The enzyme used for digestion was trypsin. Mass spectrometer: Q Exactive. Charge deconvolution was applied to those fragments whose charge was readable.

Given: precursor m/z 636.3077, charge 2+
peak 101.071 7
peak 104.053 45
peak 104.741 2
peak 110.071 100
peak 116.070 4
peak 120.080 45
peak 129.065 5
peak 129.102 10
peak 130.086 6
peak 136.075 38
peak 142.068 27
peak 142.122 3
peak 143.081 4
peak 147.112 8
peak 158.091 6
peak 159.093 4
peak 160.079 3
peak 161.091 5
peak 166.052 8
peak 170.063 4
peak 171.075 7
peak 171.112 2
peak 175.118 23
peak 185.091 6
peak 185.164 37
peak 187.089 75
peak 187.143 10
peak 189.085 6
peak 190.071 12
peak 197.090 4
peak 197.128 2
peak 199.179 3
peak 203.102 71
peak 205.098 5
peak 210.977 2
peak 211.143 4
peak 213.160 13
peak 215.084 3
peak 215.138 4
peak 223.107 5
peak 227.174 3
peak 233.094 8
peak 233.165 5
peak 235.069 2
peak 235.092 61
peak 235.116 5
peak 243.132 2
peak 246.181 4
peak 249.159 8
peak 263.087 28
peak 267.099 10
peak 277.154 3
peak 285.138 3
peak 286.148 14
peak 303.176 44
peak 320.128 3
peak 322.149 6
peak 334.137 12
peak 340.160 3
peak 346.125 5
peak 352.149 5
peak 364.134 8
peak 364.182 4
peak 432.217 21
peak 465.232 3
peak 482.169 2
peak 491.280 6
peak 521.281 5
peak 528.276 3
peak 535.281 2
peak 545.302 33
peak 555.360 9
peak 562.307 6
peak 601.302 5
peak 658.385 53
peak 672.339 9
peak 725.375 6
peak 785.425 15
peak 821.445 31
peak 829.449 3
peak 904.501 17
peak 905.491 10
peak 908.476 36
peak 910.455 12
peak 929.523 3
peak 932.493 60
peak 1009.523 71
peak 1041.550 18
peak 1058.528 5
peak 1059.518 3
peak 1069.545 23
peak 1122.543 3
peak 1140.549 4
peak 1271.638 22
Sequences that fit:
* MMTSYIIEQR - 99%
Backbone bonds with an ion: 8 of 9
Precursor neutral mass: 1270.601 Da
What each peak is:
imm(Q): 101.071
imm(M): 104.053
imm(Y): 136.075
y1-NH3: 158.091
y1: 175.118
a2: 235.092
b2: 263.087
y2-NH3: 286.148
y2: 303.176
internal-MTS: 320.128
internal-TSY-H2O: 334.137
b3-H2O: 346.125
internal-TSY: 352.149
b3: 364.134
internal-SYI: 364.182
y3: 432.217
internal-TSYI: 465.232
y4-NH3: 528.276
y4: 545.302
y5: 658.385
y6: 821.445
y7: 908.476
y8: 1009.523
y9-H2O: 1122.543